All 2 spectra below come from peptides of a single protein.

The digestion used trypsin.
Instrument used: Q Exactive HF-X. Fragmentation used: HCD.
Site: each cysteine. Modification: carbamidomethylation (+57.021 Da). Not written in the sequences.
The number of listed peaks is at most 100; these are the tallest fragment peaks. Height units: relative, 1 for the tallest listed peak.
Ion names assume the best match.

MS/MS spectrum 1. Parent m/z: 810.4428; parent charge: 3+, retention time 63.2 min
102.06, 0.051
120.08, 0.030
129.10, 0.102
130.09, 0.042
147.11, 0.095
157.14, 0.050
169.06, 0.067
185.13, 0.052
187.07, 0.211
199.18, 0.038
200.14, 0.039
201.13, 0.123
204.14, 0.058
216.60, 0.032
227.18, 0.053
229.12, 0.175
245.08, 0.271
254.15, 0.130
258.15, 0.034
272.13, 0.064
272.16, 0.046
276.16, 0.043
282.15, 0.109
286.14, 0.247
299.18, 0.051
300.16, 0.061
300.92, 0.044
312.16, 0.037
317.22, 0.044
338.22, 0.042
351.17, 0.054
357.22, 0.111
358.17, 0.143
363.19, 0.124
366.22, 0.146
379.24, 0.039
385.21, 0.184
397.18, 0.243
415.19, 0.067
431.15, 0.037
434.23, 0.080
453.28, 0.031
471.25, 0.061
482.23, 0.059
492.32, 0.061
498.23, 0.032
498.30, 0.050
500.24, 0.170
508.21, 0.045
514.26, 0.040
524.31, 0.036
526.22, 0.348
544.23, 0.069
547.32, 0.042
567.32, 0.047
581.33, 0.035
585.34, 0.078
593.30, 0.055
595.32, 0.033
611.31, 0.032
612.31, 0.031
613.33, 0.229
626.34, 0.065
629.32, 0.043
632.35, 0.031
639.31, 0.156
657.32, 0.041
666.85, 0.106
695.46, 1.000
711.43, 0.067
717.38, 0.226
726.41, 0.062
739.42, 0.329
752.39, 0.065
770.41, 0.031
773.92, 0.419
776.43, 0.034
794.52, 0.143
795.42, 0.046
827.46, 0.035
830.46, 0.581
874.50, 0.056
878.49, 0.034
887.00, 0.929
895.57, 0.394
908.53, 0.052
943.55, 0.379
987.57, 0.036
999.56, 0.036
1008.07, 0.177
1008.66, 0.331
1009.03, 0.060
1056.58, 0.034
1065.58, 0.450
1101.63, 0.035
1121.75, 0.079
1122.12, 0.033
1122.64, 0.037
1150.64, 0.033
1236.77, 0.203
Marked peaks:
y1 +K 147.11
y2 +E 276.16
y3 +S 363.19
y4 +A 434.23
y5 +L 547.32
y7 +TQ 776.43
y12^2 666.85
y13^2 +T 717.38
y14^2 +I 773.92
y15^2 +I 830.46
y16^2 +L 887.00
y17^2 +I 943.55
y18^2 +E 1008.07
y19^2 +D 1065.58
y20^2 +I 1122.12
y21^2 +G 1150.64
b2 +EG 187.07
b3 +I 300.16
b4 +D 415.19
b5 +E 544.23
b6 +I 657.32
b7 +L 770.41
b15^2 827.46
y1-H2O 129.10
y1-NH3 130.09
y2-H2O 258.15
y16-NH3^2 878.49
y18-NH3^2 999.56
y19-H2O^2 1056.58
b2-H2O 169.06
b3-H2O 282.15
b4-H2O 397.18
b5-H2O 526.22
b6-H2O 639.31
b7-H2O 752.39
a1 102.06
a3 272.16
a6 629.32
internal LA-CO 157.14
internal LA 185.13
internal IL-CO 199.18
internal IL 227.18
internal DE 245.08
internal IDE 358.17
internal IDEI 471.25
Candidates, best first:
#1 EGIDEILIITGDRDLTQLASEK | confident
Probably mixed in: DIGVDIITVPPAIIGK, charge 2, m/z 811.00; its peaks: y2 204.14, b2 229.12, b3 286.14, y3 317.22, b4 385.21, b5 500.24, b6 613.33, y7 695.46, b7 726.41, y8 794.52, y9 895.57, y10 1008.66, y11 1121.75, y12 1236.77

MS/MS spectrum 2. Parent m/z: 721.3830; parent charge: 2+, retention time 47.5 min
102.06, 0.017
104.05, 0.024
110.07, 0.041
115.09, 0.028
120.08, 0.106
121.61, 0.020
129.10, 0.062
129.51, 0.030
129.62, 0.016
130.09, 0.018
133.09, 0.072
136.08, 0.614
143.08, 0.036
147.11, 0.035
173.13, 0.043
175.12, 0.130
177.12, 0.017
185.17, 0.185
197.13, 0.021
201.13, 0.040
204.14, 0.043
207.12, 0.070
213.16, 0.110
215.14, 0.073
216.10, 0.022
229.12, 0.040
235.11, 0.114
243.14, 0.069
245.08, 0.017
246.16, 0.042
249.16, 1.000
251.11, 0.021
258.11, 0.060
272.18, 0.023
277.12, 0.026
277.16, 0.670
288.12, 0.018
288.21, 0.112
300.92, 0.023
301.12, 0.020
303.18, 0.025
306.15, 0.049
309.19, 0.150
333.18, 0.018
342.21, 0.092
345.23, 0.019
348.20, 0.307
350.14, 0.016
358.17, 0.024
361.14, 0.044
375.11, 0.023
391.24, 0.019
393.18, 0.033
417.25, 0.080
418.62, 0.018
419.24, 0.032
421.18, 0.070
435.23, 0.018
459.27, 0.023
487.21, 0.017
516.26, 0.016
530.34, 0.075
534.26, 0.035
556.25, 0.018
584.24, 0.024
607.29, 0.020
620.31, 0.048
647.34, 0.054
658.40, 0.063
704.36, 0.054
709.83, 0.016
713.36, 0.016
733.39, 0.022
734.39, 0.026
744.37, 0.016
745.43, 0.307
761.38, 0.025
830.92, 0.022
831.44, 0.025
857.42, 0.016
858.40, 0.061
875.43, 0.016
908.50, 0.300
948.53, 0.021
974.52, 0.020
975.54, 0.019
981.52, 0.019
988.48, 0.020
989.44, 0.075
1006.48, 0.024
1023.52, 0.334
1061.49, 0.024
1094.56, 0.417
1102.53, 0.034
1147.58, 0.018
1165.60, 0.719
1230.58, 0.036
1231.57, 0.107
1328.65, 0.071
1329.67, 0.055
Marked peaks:
y1 +R 175.12
y2 +L 288.21
y3 +E 417.25
y4 +I 530.34
y5 +Q 658.40
y6 +S 745.43
y7 +Y 908.50
y8 +D 1023.52
y9 +A 1094.56
y10 +A 1165.60
b2 +IY 277.16
b3 +A 348.20
b4 +A 419.24
b5 +D 534.26
y10-H2O 1147.58
b5-H2O 516.26
a2 249.16
a4 391.24
internal AA-CO 115.09
internal AA 143.08
internal YA-CO 207.12
internal IE-CO 215.14
internal SQ 216.10
internal YA 235.11
internal IE 243.14
internal YS 251.11
internal AAD 258.11
internal YAA 306.15
internal ADY 350.14
internal YAAD 421.18
immonium E 102.06
immonium Y 136.08
Candidates, best first:
#1 IYAADYSQIELR | confident

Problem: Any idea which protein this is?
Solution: DNA polymerase I (polA, A0A1D2LXK9, Brochothrix thermosphacta).

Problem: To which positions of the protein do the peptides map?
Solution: EGIDEILIITGDRDLTQLASEK (125-146), IYAADYSQIELR (652-663).

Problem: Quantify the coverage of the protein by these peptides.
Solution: The covered part amounts to 34 of 879 residues (4%).